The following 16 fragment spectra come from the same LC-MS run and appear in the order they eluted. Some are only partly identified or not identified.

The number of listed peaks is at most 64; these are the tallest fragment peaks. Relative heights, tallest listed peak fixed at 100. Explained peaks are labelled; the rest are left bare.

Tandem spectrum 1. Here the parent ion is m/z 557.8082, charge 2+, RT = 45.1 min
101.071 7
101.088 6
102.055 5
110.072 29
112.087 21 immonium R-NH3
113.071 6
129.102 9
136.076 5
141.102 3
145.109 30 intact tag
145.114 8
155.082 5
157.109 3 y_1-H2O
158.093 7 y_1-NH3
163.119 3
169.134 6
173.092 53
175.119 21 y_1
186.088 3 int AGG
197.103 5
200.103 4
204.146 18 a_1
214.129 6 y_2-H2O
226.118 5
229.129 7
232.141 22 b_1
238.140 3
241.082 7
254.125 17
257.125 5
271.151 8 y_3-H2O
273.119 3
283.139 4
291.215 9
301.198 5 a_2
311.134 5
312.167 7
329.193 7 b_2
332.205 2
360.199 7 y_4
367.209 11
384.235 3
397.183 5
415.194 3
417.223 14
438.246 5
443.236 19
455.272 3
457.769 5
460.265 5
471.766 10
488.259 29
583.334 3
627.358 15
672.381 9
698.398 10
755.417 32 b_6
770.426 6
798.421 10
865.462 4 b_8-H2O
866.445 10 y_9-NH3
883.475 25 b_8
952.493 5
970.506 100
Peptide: [iTRAQ4plex]-SPPVMVAGGR
Assignment confidence: possible, 45%
Lower-ranked matches: [iTRAQ4plex]-SQQPGGQLR (unlikely, 15%); something else (possible, 40%)

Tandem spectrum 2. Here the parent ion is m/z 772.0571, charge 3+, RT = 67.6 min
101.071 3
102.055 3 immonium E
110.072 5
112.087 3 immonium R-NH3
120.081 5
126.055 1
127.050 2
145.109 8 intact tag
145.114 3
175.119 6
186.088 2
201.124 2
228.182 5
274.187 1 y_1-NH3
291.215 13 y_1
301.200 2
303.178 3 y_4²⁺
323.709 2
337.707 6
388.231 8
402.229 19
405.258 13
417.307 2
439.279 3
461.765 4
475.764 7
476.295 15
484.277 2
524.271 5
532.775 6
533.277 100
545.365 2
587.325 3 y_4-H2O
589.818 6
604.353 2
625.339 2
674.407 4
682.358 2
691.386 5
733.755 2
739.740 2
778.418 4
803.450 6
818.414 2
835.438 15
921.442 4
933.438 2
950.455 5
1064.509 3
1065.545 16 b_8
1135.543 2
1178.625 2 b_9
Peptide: [iTRAQ4plex]-PETSS[Phospho]LLLIEDRMNAEK[iTRAQ4plex]
Assignment confidence: unlikely, 20%
Lower-ranked matches: [iTRAQ4plex]-PETS[Phospho]SLLLIEDRMNAEK[iTRAQ4plex] (unlikely, 20%); [iTRAQ4plex]-PET[Phospho]SSLLLIEDRMNAEK[iTRAQ4plex] (unlikely, 10%); something else (possible, 50%)

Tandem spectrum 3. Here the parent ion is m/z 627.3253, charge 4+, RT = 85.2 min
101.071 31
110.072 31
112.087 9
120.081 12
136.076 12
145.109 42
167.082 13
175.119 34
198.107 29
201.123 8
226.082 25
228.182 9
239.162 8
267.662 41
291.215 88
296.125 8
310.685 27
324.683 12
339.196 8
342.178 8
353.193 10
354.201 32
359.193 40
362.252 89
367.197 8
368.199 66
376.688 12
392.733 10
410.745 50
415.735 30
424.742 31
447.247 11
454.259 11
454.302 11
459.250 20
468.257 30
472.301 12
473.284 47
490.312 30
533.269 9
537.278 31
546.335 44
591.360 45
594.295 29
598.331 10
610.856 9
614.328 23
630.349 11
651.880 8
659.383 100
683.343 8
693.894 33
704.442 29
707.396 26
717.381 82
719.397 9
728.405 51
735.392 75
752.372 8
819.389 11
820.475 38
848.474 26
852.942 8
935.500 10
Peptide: unidentified

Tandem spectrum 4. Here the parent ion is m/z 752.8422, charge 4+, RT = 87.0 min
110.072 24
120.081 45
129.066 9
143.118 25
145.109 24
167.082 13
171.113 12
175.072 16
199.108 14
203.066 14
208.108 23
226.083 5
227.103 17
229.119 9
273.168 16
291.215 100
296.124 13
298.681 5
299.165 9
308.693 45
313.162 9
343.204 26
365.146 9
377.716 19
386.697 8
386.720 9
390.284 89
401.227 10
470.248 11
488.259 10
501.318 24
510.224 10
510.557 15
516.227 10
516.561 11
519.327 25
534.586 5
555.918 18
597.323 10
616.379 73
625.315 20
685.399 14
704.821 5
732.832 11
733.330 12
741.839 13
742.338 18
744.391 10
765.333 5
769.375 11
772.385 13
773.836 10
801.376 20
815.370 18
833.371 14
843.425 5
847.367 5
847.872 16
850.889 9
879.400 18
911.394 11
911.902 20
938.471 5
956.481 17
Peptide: unidentified

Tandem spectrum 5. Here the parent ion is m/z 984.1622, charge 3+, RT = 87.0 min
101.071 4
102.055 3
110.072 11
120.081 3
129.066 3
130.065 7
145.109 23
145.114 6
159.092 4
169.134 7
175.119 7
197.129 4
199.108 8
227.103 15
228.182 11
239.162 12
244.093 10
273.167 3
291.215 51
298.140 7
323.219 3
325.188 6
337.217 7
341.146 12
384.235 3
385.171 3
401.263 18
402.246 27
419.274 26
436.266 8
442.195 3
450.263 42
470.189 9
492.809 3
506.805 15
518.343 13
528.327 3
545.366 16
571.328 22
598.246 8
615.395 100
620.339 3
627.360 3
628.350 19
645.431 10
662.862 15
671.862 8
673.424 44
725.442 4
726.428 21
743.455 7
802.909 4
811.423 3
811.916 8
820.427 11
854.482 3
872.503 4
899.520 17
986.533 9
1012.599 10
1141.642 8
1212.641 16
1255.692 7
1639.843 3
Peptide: unidentified

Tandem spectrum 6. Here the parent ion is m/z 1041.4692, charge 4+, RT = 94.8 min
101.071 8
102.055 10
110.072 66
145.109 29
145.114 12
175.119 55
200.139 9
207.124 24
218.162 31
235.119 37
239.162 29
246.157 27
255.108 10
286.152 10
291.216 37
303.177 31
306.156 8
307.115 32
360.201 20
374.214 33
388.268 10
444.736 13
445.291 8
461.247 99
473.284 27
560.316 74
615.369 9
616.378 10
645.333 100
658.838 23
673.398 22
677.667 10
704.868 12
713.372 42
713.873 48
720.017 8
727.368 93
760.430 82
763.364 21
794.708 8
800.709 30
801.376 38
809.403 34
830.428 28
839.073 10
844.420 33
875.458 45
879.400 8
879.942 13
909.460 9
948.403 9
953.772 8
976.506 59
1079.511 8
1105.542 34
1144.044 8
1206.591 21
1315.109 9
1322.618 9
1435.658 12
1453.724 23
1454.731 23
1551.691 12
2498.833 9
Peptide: not identified

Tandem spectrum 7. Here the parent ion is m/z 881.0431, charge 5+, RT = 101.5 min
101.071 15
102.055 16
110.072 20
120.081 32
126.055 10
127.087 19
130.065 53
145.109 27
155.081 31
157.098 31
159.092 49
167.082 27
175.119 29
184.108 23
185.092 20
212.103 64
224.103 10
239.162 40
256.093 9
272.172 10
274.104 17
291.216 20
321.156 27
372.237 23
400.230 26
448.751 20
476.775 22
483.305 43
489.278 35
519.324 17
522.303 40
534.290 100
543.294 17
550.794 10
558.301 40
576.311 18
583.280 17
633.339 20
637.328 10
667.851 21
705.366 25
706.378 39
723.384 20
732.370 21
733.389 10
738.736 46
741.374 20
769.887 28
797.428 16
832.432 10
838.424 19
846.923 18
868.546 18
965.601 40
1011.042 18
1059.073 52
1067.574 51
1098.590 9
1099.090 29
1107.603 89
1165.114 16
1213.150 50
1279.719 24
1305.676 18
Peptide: none found

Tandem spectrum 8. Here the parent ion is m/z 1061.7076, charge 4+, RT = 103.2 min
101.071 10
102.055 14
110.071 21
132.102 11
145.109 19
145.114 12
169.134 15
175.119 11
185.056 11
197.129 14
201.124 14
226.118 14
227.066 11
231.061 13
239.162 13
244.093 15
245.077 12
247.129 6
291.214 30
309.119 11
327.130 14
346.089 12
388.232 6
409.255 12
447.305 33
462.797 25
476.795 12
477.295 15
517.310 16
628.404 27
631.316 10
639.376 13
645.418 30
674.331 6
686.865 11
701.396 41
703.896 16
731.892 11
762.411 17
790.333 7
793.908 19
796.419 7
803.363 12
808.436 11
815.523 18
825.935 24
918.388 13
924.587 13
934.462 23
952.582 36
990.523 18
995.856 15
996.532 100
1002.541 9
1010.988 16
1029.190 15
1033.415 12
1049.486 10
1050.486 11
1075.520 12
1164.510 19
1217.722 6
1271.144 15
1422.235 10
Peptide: unknown

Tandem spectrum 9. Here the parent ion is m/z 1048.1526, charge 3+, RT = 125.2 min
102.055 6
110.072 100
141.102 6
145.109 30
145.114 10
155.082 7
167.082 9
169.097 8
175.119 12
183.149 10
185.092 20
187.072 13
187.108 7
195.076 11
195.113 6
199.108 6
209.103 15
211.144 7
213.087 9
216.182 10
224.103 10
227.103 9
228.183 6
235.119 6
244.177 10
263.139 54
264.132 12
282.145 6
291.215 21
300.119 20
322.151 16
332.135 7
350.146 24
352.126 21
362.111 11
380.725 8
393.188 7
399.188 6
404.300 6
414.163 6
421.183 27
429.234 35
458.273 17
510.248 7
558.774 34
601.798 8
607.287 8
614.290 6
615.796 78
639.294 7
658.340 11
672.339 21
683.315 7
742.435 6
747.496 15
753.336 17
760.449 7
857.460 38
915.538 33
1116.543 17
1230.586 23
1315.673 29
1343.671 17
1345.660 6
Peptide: unknown

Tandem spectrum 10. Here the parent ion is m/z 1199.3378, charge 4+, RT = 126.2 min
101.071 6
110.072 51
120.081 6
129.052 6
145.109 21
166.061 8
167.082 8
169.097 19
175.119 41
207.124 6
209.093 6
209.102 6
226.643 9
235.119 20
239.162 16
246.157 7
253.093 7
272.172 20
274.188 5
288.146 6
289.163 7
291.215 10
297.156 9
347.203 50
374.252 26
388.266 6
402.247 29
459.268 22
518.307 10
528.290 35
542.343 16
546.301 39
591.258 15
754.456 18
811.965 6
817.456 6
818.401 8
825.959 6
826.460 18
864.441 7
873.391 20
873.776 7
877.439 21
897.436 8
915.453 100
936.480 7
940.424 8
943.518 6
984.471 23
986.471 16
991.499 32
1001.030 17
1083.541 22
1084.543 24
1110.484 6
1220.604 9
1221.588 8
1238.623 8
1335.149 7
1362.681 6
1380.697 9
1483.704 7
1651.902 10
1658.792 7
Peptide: unknown

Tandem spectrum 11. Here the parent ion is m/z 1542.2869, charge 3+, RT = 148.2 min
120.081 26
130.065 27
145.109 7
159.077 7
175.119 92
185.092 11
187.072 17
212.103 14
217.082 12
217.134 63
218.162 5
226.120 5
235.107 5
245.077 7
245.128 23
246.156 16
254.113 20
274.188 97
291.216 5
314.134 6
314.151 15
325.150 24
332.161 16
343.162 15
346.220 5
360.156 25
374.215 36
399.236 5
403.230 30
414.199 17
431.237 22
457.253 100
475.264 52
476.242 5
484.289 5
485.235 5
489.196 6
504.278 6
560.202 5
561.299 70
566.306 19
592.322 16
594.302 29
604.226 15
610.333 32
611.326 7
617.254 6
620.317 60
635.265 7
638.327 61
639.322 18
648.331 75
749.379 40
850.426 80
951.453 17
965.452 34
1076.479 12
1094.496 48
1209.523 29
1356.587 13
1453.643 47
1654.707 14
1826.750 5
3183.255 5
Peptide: unassigned

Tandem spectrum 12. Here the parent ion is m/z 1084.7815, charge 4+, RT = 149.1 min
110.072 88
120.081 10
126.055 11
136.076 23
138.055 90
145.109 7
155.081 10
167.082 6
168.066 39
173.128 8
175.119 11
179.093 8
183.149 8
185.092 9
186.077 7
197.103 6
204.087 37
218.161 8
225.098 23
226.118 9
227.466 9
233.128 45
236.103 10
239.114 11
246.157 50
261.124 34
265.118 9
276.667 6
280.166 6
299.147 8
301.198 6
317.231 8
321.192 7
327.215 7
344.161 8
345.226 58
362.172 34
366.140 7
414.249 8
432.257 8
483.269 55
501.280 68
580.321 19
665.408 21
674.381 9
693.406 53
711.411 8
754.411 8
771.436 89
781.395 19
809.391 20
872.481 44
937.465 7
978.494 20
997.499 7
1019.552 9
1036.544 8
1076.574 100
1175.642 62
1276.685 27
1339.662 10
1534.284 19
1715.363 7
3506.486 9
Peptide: no confident match

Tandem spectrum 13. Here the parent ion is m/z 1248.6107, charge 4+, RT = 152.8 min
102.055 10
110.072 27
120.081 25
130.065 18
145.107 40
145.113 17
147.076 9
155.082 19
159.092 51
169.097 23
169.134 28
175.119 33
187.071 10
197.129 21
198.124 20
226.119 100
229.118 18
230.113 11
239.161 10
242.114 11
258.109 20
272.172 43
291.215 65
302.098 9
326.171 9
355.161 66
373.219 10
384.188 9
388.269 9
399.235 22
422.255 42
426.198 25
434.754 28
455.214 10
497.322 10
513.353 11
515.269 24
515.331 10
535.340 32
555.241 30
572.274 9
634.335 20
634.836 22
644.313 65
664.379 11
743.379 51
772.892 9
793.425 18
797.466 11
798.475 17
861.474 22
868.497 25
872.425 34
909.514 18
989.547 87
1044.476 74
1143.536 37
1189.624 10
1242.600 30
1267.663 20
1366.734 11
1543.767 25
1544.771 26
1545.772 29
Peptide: unidentified

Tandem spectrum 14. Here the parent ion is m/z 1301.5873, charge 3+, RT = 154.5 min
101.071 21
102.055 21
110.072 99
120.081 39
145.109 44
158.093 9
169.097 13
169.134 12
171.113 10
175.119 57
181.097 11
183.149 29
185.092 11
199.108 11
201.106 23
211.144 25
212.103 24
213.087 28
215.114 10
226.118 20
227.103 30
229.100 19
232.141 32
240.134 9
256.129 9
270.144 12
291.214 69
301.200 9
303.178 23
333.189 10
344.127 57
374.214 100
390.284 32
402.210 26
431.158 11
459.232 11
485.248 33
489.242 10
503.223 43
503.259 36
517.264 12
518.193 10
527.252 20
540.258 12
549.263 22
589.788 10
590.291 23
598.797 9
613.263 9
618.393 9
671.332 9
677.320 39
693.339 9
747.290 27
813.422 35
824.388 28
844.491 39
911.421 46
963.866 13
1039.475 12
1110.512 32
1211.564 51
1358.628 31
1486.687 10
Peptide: no peptide assigned

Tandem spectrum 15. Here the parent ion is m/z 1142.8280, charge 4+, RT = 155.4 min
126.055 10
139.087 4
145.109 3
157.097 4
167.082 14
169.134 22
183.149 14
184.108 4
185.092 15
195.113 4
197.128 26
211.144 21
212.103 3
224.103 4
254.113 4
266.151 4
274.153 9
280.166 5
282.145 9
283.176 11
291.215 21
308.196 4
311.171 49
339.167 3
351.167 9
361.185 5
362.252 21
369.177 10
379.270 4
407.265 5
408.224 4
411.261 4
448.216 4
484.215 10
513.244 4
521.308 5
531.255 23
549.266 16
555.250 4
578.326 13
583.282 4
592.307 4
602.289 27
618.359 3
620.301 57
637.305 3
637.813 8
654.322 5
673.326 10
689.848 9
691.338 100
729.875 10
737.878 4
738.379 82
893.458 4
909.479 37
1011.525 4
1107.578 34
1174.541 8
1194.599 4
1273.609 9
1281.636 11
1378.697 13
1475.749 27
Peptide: no confident match

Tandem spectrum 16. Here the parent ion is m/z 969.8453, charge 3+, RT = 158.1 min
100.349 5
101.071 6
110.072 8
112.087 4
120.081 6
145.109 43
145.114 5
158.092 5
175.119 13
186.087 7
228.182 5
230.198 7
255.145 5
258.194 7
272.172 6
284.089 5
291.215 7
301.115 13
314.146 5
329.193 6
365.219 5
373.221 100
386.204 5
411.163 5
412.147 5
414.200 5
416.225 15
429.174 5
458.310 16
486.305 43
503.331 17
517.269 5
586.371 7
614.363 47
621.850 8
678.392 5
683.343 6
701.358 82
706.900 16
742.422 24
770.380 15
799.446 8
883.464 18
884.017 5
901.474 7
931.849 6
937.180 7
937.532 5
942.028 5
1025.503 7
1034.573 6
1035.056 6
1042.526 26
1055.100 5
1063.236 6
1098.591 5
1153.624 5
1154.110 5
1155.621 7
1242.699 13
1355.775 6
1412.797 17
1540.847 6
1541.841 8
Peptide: no confident match

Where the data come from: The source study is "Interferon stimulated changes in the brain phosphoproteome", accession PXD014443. The sample is from Mus musculus. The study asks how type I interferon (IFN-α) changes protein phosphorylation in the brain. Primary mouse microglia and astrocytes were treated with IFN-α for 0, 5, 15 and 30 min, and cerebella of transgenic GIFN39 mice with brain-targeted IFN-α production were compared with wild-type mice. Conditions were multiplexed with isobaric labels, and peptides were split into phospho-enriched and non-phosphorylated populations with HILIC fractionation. The enzyme used for digestion was trypsin. The instrument used was Q Exactive.